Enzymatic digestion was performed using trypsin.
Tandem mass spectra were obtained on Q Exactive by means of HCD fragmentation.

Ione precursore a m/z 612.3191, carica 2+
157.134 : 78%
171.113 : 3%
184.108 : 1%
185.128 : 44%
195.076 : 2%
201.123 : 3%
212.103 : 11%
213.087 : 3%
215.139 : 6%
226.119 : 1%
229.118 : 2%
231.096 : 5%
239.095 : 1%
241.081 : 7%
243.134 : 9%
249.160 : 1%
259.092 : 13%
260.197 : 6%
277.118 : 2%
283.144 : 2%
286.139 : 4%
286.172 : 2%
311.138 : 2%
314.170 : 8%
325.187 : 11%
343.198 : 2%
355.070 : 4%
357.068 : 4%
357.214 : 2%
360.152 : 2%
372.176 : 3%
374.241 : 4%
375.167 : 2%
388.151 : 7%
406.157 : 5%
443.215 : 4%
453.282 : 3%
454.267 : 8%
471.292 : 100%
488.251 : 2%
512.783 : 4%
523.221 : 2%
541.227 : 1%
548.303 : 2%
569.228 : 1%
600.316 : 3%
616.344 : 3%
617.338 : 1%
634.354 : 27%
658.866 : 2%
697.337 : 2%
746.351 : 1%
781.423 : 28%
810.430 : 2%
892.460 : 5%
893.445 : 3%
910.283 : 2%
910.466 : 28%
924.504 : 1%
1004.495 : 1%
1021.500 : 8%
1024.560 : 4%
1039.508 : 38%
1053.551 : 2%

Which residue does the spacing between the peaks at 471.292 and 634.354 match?
The peaks are 163.062 apart, matching tyrosine (Y) with residue mass 163.063.

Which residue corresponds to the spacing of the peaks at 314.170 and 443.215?
Here the gap is 129.045, a match for glutamate (E) with its residue mass of 129.043.

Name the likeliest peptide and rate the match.
ALEEFYPNLK (confident, 99%)

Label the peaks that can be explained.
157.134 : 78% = a2+
171.113 : 3% = ?
184.108 : 1% = internal-PN-CO
185.128 : 44% = b2+
195.076 : 2% = ?
201.123 : 3% = ?
212.103 : 11% = internal-PN
213.087 : 3% = ?
215.139 : 6% = internal-LE-CO
226.119 : 1% = ?
229.118 : 2% = ?
231.096 : 5% = internal-EE-CO
239.095 : 1% = ?
241.081 : 7% = internal-EE-H2O
243.134 : 9% = internal-LE
249.160 : 1% = ?
259.092 : 13% = internal-EE
260.197 : 6% = y2+
277.118 : 2% = internal-EF
283.144 : 2% = internal-FY-CO
286.139 : 4% = ?
286.172 : 2% = ?
311.138 : 2% = internal-FY
314.170 : 8% = b3+
325.187 : 11% = internal-PNL
343.198 : 2% = ?
355.070 : 4% = ?
357.068 : 4% = ?
357.214 : 2% = y3-NH3+
360.152 : 2% = ?
372.176 : 3% = internal-LEE
374.241 : 4% = y3+
375.167 : 2% = internal-YPN
388.151 : 7% = internal-EEF-H2O
406.157 : 5% = internal-EEF
443.215 : 4% = b4+
453.282 : 3% = y4-H2O+
454.267 : 8% = y4-NH3+
471.292 : 100% = y4+
488.251 : 2% = internal-YPNL
512.783 : 4% = ?
523.221 : 2% = ?
541.227 : 1% = ?
548.303 : 2% = ?
569.228 : 1% = internal-EEFY
600.316 : 3% = ?
616.344 : 3% = ?
617.338 : 1% = ?
634.354 : 27% = y5+
658.866 : 2% = ?
697.337 : 2% = ?
746.351 : 1% = ?
781.423 : 28% = y6+
810.430 : 2% = ?
892.460 : 5% = y7-H2O+
893.445 : 3% = y7-NH3+
910.283 : 2% = ?
910.466 : 28% = y7+
924.504 : 1% = ?
1004.495 : 1% = ?
1021.500 : 8% = y8-H2O+
1024.560 : 4% = ?
1039.508 : 38% = y8+
1053.551 : 2% = ?

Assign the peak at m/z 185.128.
The peak at m/z 185.128 comes from b2+, that is, the first 2 residues (AL), charge 1+.

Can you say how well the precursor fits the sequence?
Expected m/z 612.3190; deviation +0.2 ppm.

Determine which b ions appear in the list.
b2, b3 and b4.